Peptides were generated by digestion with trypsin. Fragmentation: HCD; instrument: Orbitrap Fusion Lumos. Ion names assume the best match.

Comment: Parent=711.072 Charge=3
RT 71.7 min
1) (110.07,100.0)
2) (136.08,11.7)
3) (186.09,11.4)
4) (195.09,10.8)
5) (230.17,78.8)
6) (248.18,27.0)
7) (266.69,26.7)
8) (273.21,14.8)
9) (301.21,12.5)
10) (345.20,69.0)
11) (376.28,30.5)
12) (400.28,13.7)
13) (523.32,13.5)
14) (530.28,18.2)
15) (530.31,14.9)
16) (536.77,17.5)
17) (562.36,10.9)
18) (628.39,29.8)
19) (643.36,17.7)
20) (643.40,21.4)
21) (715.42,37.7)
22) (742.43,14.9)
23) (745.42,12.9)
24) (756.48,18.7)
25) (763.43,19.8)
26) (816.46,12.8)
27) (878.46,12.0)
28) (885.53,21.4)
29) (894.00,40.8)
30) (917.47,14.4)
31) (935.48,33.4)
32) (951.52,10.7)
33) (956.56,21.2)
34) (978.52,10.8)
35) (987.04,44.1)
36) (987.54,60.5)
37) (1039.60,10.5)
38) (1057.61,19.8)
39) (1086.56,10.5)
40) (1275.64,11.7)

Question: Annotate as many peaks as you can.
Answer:
y1 376.28
y2++ 266.69
y6++ 523.32
y13++ 894.00
b1 345.20
b3 530.28
b4 643.36
b5 742.43
b8 1086.56
y4-NH3 816.46
whole tag 230.17

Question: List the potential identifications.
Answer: (+229.16)-N(+0.98)GQIVQSEIVWDRK(+229.16) - almost certain, 99%